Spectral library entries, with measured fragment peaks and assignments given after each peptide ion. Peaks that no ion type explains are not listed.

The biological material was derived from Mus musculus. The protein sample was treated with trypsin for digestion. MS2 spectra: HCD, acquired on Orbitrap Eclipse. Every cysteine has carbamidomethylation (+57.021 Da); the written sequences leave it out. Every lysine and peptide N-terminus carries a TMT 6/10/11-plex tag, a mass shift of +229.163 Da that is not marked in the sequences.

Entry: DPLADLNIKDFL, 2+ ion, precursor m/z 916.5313
120.081 [63] <imm F>; 183.149 [106] <PL-CO internal>; 201.123 [41] <DL-CO internal>; 211.144 [71] <PL internal>; 229.118 [42] <DL internal>; 230.170 [999] <intact tag>; 282.181 [37] <PLA internal>; 300.155 [44] <LAD internal>; 345.197 [967] <b1>; 397.208 [151] <PLAD internal>
442.250 [101] <b2>; 473.292 [56] <KD internal>; 527.338 [99] <a3>; 555.333 [124] <b3>; 598.376 [53] <a4>; 624.334 [64] <PLADLN internal>; 626.369 [101] <b4>; 719.936 [35] <b9++>; 741.396 [350] <b5>; 751.454 [178] <y4>
777.449 [150] <b10++>; 854.480 [100] <b6>; 864.537 [89] <y5>; 968.523 [232] <b7>; 978.581 [93] <y6>; 1081.605 [58] <b8>; 1091.664 [123] <y7>; 1206.689 [58] <y8>; 1277.726 [76] <y9>; 1487.860 [141] <y11>
Posterior probability: 99%

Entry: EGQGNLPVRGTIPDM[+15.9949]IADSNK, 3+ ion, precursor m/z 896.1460
169.133 [71] <PV-CO internal>; 185.092 [28] <PD-CO internal>; 197.128 [39] <PV internal>; 213.087 [61] <PD internal>; 230.170 [999] <intact tag>; 331.217 [125] <a1>; 359.212 [178] <b1>; 360.122 [30] <PDM[+15.9949] internal>; 376.275 [208] <y1>; 416.234 [59] <b2>
490.318 [86] <y2>; 516.297 [61] <a3>; 544.292 [79] <b3>; 577.350 [259] <y3>; 590.835 [30] <b9++>; 601.313 [63] <b4>; 669.868 [33] <b11++>; 687.361 [86] <a5>; 692.377 [78] <y4>; 715.356 [330] <b5>
763.414 [102] <y5>; 800.445 [149] <a6>; 828.440 [270] <b6>; 832.450 [220] <b14++>; 876.496 [38] <y6>; 959.533 [72] <y7-CH4SO>; 1023.542 [29] <y7>; 1024.558 [39] <b8>; 1171.613 [84] <y9-CH4SO>; 1506.765 [45] <y12>
1663.890 [45] <b14>
Posterior probability: 99%

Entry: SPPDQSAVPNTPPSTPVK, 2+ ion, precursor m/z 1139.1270
230.170 [999] <intact tag>; 264.134 [51] <PPS-H2O internal>; 282.145 [73] <PPS internal>; 289.207 [273] <a1>; 295.140 [61] <PNT-H2O internal>; 310.140 [227] <PPD internal>; 313.151 [115] <PNT internal>; 317.202 [354] <b1>; 341.146 [124] <PDQ internal>; 355.198 [53] <SAVP internal>
376.276 [506] <y1>; 383.193 [108] <TPPS internal>; 410.203 [95] <PNTP internal>; 438.198 [191] <PPDQ internal>; 475.344 [67] <y2>; 499.215 [50] <PDQSA internal>; 525.230 [177] <PPDQS internal>; 572.397 [690] <y3>; 596.268 [272] <PPDQSA internal>; 626.335 [466] <b4>
673.445 [98] <y4>; 754.393 [116] <b5>; 760.477 [50] <y5>; 813.430 [91] <a6>; 823.414 [68] <b6-H2O>; 841.426 [256] <b6>; 857.529 [146] <y6>; 884.467 [174] <a7>; 912.462 [258] <b7>; 954.582 [278] <y7>
983.536 [74] <a8>; 1011.530 [111] <b8>
Posterior probability: 99%

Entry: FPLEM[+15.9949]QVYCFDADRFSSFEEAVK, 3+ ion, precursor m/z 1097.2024
120.081 [72] <imm F>; 136.076 [50] <imm Y>; 230.170 [999] <intact tag>; 340.186 [72] <PLE internal>; 349.243 [289] <a1>; 376.275 [276] <y1>; 377.238 [313] <b1>; 423.133 [25] <CFD internal>; 474.291 [31] <b2>; 475.343 [71] <y2>
546.381 [72] <y3>; 559.380 [51] <a3>; 587.375 [56] <b3>; 675.423 [46] <y4>; 688.424 [26] <a4>; 714.887 [27] <y10++>; 715.388 [44] <y10++ M+1>; 716.417 [82] <b4>; 799.452 [21] <b5-CH4SO>; 807.919 [56] <y12++>
927.511 [45] <b6-CH4SO>; 1026.581 [26] <b7-CH4SO>; 1038.565 [24] <y7>; 1125.599 [18] <y8>; 1428.758 [17] <y10>; 1429.763 [19] <y10 M+1>
Posterior probability: 99%